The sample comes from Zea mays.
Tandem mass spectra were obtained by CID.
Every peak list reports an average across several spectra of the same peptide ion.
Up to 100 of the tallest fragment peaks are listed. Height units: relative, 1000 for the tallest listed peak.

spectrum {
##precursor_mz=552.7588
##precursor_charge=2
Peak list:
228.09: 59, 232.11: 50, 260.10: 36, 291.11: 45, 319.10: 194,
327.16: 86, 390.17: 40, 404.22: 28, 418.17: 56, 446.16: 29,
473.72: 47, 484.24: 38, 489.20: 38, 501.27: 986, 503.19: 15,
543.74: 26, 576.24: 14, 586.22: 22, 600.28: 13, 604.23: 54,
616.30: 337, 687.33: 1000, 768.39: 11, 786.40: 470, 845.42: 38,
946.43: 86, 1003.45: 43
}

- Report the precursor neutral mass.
  Take the m/z, subtract 1.00728, multiply what remains by 2, and you get 1103.503 Da.

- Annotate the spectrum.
  687.33 [y7], 501.27 [y5], 786.40 [y8], 616.30 [y6], 319.10 [b3], 946.43 [y9], 327.16 [PATG internal], 418.17 [b4], 604.23 [b6], 232.11 [C(cam)V-28 internal], 473.72 [y9^2+], 291.11 [a3], 1003.45 [y10], 390.17 [a4], 489.20 [b5], 484.24 [y5-17], 260.10 [C(cam)V internal], 446.16 [C(cam)VAD internal], 404.22 [y4], 543.74 [precursor-18^2+], 586.22 [b6-18], 576.24 [a6], 768.39 [y8-18]

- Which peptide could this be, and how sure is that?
  TGC(cam)VADPATGR, probability 99%

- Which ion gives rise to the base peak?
  Peak m/z 687.33 -> y7: the last 7 residues (ADPATGR), charge 1+.

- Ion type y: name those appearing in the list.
  y4, y5, y6, y7, y8, y9 and y10.

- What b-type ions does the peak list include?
  b3, b4, b5 and b6.

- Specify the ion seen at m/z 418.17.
  Peak m/z 418.17 -> b4: the first 4 residues (TGCV), charge 1+.